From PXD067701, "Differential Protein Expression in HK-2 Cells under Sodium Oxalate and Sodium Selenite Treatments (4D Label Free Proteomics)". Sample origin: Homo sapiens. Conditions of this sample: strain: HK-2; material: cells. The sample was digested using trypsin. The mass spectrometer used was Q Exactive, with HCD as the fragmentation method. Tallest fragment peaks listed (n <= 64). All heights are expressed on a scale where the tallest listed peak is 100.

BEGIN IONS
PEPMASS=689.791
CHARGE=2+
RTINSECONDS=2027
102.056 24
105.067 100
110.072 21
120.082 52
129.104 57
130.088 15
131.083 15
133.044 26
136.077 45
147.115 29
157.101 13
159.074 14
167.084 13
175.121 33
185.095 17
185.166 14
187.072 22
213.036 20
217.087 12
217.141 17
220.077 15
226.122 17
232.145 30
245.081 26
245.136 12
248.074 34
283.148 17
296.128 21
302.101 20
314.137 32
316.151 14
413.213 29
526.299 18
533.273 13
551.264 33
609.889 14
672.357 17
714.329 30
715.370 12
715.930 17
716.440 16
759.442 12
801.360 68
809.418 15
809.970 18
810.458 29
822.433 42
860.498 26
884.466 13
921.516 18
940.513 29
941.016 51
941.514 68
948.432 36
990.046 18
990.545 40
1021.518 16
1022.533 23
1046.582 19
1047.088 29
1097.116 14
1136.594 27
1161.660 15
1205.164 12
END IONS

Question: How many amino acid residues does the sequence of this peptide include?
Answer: Residue count: 12.

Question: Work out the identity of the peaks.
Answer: 102.06 is E immonium | 120.08 is F immonium | 136.08 is Y immonium | 175.12 is y(1) | 187.07 is b(2) | 232.15 is y(2) | 302.10 is b(3) | 551.26 is y(5) | 714.33 is y(6) | 801.36 is y(7) | 948.43 is y(8)

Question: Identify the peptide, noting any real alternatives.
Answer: GEDEFSYGFDGR 0.99

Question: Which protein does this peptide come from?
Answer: Heterogeneous nuclear ribonucleoprotein U-like protein 2 (HNRNPUL2, Q1KMD3), residues 328 to 339.

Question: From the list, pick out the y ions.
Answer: y1, y2, y5, y6, y7 and y8.

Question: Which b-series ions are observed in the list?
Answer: b2 and b3.